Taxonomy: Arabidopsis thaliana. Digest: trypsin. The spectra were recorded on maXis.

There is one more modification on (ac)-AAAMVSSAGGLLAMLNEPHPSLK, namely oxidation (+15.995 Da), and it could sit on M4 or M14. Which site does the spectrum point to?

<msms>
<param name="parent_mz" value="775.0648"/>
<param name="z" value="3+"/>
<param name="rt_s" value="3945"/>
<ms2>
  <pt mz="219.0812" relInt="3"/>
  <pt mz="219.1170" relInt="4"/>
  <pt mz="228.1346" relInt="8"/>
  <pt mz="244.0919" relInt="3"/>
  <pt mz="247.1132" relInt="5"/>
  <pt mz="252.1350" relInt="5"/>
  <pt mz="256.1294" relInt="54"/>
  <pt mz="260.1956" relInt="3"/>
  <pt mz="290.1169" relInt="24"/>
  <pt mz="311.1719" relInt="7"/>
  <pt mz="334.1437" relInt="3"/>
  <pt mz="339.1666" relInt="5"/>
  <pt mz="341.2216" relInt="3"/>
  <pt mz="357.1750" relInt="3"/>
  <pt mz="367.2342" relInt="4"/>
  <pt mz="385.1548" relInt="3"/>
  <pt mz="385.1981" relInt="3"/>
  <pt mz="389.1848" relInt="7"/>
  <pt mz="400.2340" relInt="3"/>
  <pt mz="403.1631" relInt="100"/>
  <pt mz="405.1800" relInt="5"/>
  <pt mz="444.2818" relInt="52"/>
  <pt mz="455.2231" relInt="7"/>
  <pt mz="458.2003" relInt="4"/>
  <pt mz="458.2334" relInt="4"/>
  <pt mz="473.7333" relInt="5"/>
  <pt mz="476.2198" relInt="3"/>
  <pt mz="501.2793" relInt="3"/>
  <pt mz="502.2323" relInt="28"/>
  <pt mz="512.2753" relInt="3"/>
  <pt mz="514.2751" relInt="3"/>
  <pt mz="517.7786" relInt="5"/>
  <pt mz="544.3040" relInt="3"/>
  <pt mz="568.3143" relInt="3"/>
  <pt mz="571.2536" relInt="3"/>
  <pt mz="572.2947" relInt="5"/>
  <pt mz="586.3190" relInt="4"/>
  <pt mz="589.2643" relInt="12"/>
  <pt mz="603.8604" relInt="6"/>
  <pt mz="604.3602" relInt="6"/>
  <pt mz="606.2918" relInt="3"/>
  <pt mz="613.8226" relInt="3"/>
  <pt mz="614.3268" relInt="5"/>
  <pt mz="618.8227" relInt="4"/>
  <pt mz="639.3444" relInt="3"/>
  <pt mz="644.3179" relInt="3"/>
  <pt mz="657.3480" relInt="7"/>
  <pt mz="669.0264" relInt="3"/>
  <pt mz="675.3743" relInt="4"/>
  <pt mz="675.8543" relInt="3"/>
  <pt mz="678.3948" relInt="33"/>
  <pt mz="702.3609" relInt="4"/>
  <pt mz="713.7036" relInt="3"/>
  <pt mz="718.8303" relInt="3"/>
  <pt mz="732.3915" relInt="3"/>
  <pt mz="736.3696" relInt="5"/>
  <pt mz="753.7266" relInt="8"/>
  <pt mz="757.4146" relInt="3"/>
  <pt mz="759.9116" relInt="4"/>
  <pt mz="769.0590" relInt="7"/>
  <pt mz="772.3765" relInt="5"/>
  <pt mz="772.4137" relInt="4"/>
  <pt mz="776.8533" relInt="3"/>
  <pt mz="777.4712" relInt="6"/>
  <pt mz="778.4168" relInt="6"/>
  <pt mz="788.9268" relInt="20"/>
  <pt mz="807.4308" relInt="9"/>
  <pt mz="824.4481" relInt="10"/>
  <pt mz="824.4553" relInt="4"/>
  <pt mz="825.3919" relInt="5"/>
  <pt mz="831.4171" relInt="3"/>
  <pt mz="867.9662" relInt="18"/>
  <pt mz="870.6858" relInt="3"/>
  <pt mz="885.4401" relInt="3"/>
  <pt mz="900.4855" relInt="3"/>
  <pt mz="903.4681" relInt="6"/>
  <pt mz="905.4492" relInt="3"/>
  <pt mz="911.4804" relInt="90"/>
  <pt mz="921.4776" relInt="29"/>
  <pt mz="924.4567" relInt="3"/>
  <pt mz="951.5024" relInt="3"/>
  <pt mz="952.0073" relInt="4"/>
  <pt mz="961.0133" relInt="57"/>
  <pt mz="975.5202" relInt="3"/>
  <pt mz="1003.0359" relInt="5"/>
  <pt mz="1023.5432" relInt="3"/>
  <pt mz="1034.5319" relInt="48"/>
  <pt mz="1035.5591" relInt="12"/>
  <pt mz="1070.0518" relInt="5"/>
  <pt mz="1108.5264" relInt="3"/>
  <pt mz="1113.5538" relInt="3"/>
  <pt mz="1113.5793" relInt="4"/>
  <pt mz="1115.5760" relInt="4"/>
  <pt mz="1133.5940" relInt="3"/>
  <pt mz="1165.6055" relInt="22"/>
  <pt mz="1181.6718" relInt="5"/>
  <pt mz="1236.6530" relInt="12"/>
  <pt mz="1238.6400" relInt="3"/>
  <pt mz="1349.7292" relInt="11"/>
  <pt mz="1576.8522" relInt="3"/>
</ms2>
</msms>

The evidence from b4+ at 403.1631, y18++ at 911.4804 and y19++ at 961.0133 fits M4 and not M14. M4 is the modified position, so the peptide reads (ac)-AAAM(ox)VSSAGGLLAMLNEPHPSLK.

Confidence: 0.99
Peak labels:
260.1956  y2+
444.2818  y4+
678.3948  y6+
807.4308  y7+
921.4776  y8+
1165.6055  y10+
1236.6530  y11+
618.8227  y11++
1349.7292  y12+
1576.8522  y15+
788.9268  y15++
824.4481  y16++
867.9662  y17++
911.4804  y18++
961.0133  y19++
1034.5319  y20++
1070.0518  y21++
713.7036  y21+++
256.1294  b3+
403.1631  b4+
502.2323  b5+
589.2643  b6+
903.4681  y8-H2O+
952.0073  y19-H2O++
339.1666  b4-CH4SO+
385.1548  b4-H2O+
571.2536  b6-H2O+
1023.5432  b12-CH4SO+
228.1346  a3+
753.7266  precursor-CH4SO+++
769.0590  precursor-H2O+++
219.0812  internal AM(ox)
219.1170  internal M(ox)V-CO
244.0919  internal NE
247.1132  internal M(ox)V
290.1169  internal AAM(ox)
334.1437  internal M(ox)VS
357.1750  internal LNE
389.1848  internal AAM(ox)V
405.1800  internal AM(ox)VS